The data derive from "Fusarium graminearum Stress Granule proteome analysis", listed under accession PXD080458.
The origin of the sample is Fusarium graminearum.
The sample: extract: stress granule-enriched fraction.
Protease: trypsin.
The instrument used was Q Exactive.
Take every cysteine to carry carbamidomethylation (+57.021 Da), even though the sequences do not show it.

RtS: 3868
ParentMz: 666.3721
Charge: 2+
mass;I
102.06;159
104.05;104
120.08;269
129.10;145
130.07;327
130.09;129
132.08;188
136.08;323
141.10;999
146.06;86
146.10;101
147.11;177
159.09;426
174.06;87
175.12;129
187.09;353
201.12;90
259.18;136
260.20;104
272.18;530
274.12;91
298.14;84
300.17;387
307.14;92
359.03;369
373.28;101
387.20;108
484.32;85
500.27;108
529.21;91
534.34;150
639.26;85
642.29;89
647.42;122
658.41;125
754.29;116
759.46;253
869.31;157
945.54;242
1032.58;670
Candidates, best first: {"LWSWTGDLLLK": "99%"}
Chemical formula: C65H98N14O16; Theoretical neutral mass: 1330.7285 Da; Cleavages seen: 7 of 10; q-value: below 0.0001; From protein: Ste24 endopeptidase (FUG_LOCUS18520, A0A4E9E589); Protein positions: 531-541; Neutral mass: 1330.730 Da; Order not fixed by the main ion series: L1-W2, G6-L8
Identified fragments:
m/z 129.10: y1-H2O
m/z 130.09: y1-NH3
m/z 147.11: y1
m/z 159.09: immonium W
m/z 260.20: y2
m/z 272.18: a2
m/z 300.17: b2
m/z 373.28: y3
m/z 658.41: y6
m/z 759.46: y7
m/z 945.54: y8
m/z 1032.58: y9